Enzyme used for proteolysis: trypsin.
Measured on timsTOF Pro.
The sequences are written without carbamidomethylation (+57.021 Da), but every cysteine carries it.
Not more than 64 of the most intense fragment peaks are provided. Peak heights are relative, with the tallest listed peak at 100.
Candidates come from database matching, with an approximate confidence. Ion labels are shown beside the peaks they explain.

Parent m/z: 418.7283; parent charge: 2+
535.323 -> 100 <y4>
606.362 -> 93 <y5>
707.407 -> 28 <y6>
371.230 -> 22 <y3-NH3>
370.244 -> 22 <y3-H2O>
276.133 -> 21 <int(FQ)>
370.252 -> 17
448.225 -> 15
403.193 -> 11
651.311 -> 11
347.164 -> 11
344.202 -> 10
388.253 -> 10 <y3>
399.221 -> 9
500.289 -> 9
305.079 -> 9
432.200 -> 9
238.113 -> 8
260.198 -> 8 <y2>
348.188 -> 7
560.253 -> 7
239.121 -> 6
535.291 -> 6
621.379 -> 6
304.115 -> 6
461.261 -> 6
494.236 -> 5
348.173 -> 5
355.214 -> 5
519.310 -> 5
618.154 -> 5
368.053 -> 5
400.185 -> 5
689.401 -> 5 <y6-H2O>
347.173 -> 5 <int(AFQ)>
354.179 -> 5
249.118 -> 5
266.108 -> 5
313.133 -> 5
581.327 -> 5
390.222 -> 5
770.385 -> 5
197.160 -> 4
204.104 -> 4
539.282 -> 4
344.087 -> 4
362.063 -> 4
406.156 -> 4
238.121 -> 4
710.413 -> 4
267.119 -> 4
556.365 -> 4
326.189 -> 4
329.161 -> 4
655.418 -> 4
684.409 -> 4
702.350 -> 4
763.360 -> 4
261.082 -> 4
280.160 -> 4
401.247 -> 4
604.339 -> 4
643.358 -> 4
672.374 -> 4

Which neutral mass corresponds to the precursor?
In daltons, 835.442, from (m/z − 1.00728) × 2.

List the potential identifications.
{"ETAFQIK": "99%"}